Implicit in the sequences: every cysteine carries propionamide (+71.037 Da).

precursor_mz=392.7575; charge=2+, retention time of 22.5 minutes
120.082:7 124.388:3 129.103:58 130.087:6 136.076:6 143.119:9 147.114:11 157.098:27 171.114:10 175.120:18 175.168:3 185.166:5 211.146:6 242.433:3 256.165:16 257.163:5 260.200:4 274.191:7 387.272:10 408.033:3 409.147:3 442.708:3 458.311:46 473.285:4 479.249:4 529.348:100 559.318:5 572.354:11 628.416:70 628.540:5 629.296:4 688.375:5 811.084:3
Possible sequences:
- GVVAALVR 0.99
Mods: none; Error: +4.8 ppm; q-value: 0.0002; Source protein: Proline--tRNA ligase (proS, A0A1M6B4B7); Location: 291-298; Measured neutral mass: 783.500 Da; Stretches of unproven order: G1-V2
Peak identities:
ion	m/z
a2	129.103
internal VA-CO	143.119
b2	157.098
internal VA	171.114
y1	175.120
b3	256.165
y2-NH3	257.163
y2	274.191
y3	387.272
y4	458.311
y5	529.348
y6	628.416

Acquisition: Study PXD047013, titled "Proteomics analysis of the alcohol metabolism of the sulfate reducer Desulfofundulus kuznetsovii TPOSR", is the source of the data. Species: Desulfofundulus sp. TPOSR. The sample was digested using trypsin. Data were collected with HCD fragmentation on Orbitrap Exploris 480.